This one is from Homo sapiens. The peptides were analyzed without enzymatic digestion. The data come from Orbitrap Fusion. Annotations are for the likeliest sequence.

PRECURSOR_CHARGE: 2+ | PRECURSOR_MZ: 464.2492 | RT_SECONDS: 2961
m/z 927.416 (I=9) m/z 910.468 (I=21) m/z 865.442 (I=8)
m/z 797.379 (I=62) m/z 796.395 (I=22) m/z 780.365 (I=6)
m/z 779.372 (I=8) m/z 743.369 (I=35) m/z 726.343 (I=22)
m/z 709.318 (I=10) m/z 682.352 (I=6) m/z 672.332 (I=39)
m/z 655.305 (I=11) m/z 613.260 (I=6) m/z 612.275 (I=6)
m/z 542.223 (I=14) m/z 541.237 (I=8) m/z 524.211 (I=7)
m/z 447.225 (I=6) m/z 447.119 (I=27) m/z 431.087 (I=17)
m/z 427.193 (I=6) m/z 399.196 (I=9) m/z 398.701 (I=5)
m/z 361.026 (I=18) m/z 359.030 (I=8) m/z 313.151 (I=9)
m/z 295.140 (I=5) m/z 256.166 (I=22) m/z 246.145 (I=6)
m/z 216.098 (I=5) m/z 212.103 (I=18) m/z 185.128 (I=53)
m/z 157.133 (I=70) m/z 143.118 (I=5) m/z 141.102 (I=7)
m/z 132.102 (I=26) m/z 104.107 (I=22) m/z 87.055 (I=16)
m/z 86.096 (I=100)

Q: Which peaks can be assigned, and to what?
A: [(132.10, "y1"), (246.15, "y2"), (672.33, "y6"), (743.37, "y7"), (185.13, "b2"), (256.17, "b3"), (682.35, "b7"), (796.40, "b8"), (655.31, "y6-NH3"), (726.34, "y7-NH3"), (779.37, "b8-NH3"), (157.13, "a2"), (212.10, "internal PN"), (216.10, "internal NT"), (295.14, "internal PNT-H2O"), (313.15, "internal PNT"), (427.19, "internal PNTN"), (541.24, "internal PNTNN"), (86.10, "imm(L/I)"), (87.06, "imm(N)")]

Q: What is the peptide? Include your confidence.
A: AIAPNTNNL
Probability: 98%
Competing matches: none close

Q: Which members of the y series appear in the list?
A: y1, y2, y6 and y7.

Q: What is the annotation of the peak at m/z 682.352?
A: The m/z 682.352 peak is b7, meaning the first 7 residues (AIAPNTN), charge 1+.

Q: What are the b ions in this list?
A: b2, b3, b7 and b8.